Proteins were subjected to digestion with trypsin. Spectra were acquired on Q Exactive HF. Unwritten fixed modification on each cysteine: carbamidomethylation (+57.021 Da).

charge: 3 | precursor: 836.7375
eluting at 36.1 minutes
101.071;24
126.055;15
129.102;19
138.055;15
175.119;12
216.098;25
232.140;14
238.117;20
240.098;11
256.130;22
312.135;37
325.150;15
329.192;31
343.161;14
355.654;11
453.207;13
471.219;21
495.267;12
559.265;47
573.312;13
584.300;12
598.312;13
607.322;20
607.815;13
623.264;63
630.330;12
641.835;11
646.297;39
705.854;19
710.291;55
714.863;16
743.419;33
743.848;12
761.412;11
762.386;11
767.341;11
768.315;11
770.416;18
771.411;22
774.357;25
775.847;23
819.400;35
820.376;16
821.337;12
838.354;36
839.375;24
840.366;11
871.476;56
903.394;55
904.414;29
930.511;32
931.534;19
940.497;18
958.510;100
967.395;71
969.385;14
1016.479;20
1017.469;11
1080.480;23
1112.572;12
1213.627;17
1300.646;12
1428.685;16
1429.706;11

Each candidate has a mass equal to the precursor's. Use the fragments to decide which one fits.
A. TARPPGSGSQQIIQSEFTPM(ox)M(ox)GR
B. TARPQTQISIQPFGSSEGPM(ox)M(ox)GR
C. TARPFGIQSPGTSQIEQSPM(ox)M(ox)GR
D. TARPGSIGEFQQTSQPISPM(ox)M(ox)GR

C; TARPFGIQSPGTSQIEQSPM(ox)M(ox)GR. Matching the b and y ions to the spectrum gives 6 for A, 5 for B, 22 for C and 8 for D.

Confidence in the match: 0.99
Identified fragments: 101.071 -> immonium Q, 175.119 -> y1, 216.098 -> QS internal, 232.140 -> y2, 238.117 -> PGT-H2O internal, 256.130 -> PGT internal, 312.135 -> y5(2+), 329.192 -> b3, 343.161 -> SPGT internal, 355.654 -> y6(2+), 471.219 -> PGTSQ internal, 559.265 -> y5-CH4SO, 573.312 -> b5, 584.300 -> PGTSQI internal, 598.312 -> b12-H2O(2+), 607.322 -> b12(2+), 623.264 -> y5, 630.330 -> b6, 641.835 -> b13-H2O(2+), 646.297 -> y6-CH4SO, 705.854 -> b14-H2O(2+), 710.291 -> y6, 714.863 -> b14(2+), 743.419 -> b7, 743.848 -> y14-CH4SO(2+), 767.341 -> y14-NH3(2+), 771.411 -> b15(2+), 774.357 -> y7-CH4SO, 775.847 -> y14(2+), 821.337 -> y7-NH3, 838.354 -> y7, 871.476 -> b8, 903.394 -> y8-CH4SO, 930.511 -> a9, 940.497 -> b9-H2O, 958.510 -> b9, 967.395 -> y8, 1016.479 -> y9-CH4SO, 1080.480 -> y9, 1112.572 -> b11, 1213.627 -> b12, 1300.646 -> b13